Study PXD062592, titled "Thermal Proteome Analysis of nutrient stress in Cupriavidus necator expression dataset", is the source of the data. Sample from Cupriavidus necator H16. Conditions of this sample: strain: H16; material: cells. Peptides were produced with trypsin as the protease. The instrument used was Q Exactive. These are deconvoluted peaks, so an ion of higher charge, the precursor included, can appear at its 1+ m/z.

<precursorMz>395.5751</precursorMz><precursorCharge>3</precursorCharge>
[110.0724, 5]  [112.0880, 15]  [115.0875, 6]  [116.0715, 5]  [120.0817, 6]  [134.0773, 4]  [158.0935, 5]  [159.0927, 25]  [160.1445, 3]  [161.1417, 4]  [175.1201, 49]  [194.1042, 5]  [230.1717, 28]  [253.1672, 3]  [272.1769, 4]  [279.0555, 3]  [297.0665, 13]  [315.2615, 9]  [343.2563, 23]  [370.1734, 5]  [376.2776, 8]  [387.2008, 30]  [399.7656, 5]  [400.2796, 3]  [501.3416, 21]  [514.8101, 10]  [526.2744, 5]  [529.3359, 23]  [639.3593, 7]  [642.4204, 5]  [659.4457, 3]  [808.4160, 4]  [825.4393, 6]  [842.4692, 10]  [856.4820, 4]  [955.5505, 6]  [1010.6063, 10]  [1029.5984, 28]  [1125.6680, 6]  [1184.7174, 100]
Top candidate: (tmt)-LWLRPDR 0.55; or (tmt)-IWLRPDR 0.40
The sequence fits with Ile and with Leu.
Observed mass: 1183.703 Da
What each peak is (first sequence): imm R-NH3 112.0880; y1-NH3 158.0935; imm W 159.0927; y1 175.1201; y3++ 194.1042; tag ion 230.1717; a1 315.2615; b1 343.2563; y3-NH3 370.1734; y3 387.2008; b4++ 399.7656; a2 501.3416; y4-NH3 526.2744; b2 529.3359; y5-NH3 639.3593; b3 642.4204; y6-NH3 825.4393; y6 842.4692; b6 1010.6063; p 1184.7174